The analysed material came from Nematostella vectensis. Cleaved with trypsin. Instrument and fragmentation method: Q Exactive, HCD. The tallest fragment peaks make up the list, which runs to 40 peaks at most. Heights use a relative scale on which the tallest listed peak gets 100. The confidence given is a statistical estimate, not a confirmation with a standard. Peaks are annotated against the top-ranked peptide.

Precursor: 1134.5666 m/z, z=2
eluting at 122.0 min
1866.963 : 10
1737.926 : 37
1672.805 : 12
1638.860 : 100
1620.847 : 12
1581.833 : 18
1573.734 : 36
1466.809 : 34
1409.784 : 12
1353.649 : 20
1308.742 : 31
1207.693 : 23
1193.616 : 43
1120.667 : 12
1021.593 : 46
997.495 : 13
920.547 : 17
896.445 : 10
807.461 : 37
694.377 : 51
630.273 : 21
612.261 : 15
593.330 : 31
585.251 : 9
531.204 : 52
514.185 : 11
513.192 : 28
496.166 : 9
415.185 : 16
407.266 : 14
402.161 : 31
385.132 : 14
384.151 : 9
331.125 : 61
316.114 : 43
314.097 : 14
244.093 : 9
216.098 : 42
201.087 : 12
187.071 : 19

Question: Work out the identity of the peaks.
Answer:
y16	1638.860
b3	331.125
b5	531.204
y6	694.377
y9	1021.593
internal DAE	316.114
b2	216.098
y7	807.461
y17	1737.926
y14	1466.809
b4	402.161
y5	593.330
y12	1308.742
b5-H2O	513.192
y11	1207.693
b6	630.273
internal DA	187.071
y15	1581.833
y8	920.547
internal DAEV	415.185
b6-H2O	612.261
b4-NH3	385.132
b3-NH3	314.097
y3	407.266
y16-H2O	1620.847
internal AE	201.087
y13	1409.784
y10	1120.667
y18	1866.963
internal QD	244.093
b4-H2O	384.151

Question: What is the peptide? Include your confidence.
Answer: SQDAEVGDGTTSVTLLTGEFLK [99%]

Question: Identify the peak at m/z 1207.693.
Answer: The ion y11 accounts for m/z 1207.693: the last 11 residues (SVTLLTGEFLK), charge 1+.

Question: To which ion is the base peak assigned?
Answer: m/z: 1638.860 | Ion: y16 | Description: the last 16 residues (GDGTTSVTLLTGEFLK), charge 1+

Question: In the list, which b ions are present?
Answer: b2, b3, b4, b5 and b6.